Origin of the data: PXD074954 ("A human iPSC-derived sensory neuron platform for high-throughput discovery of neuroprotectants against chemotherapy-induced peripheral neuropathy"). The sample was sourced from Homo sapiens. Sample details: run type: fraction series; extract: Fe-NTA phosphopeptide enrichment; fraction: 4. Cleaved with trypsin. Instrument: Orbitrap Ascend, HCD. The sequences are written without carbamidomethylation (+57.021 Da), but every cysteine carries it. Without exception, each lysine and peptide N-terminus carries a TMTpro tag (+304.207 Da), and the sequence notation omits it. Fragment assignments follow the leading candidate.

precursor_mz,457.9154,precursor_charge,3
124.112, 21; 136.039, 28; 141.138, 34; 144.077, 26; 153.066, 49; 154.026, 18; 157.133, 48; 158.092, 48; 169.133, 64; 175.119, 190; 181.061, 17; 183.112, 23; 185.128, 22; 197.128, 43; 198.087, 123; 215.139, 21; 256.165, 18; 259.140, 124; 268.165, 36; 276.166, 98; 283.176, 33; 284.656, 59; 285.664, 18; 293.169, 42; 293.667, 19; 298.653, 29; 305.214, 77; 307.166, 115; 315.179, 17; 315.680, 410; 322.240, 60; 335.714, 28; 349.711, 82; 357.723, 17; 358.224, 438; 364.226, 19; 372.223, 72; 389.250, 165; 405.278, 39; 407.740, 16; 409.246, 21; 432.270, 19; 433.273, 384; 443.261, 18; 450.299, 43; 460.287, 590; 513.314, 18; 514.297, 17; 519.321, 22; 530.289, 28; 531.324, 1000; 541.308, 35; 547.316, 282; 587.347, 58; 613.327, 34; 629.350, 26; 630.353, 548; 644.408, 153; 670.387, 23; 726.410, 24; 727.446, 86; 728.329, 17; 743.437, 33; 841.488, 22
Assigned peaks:
531.32,y5
460.29,y4
630.35,b3-H3PO4
433.27,b1
547.32,b2
175.12,y1
389.25,y3
644.41,y6
259.14,y2-NH3
276.17,y2
727.45,y7-H3PO4
305.21,whole tag
372.22,y3-NH3
158.09,y1-NH3
157.13,int. LA-CO
197.13,int. LT-H2O
405.28,a1
743.44,b4-H3PO4
530.29,b2-NH3
841.49,y8-H3PO4
519.32,a2
185.13,int. LA
215.14,int. LT
364.23,y7-H3PO4++
443.26,y4-NH3
513.31,y5-H2O
256.17,int. LAA
514.30,y5-NH3
728.33,b3
Call: QNT[Phospho]LAALTR
Match confidence: 99%
Other possibilities: none found
Mods: phosphorylation on T3; Chemical formula: C49[13C]7H100N15[15N]2O20P; Calculated monoisotopic mass: 1370.7244 Da; Explained intensity: 67%; Source protein: Adenylate cyclase type 8 (ADCY8, P40145); Taxon: Homo sapiens; Observed mass: 1370.724 Da